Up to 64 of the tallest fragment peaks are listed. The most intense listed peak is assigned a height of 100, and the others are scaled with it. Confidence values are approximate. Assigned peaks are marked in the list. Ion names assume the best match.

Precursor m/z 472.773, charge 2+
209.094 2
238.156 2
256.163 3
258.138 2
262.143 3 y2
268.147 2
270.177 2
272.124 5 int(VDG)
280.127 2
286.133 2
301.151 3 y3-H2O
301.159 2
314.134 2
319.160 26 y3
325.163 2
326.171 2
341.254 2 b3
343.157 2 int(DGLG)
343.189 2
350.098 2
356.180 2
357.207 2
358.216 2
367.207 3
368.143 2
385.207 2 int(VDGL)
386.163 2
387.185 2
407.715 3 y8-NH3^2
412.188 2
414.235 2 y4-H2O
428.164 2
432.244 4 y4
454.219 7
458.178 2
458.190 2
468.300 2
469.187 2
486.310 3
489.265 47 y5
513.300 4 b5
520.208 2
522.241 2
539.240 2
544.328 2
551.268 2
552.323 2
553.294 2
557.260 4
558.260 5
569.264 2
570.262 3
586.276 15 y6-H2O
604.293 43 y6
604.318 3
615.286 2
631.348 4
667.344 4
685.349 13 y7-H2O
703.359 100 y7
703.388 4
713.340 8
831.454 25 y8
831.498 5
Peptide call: IKVDGLGDK
Confidence in the match: 99%
Other possibilities: none
Mods: none; Formula: C41H73N11O14; Calculated mass: 943.5338 Da; Matched intensity: 71%; Source protein: Filamin-A isoform X1 (LOC100380643, A0A1S3LGS3); Neutral mass: 943.531 Da; Residues the ladder does not order: D8-K9

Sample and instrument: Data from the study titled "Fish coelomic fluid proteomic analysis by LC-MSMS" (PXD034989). The peptides result from digestion with trypsin. Instrument of acquisition: timsTOF Pro.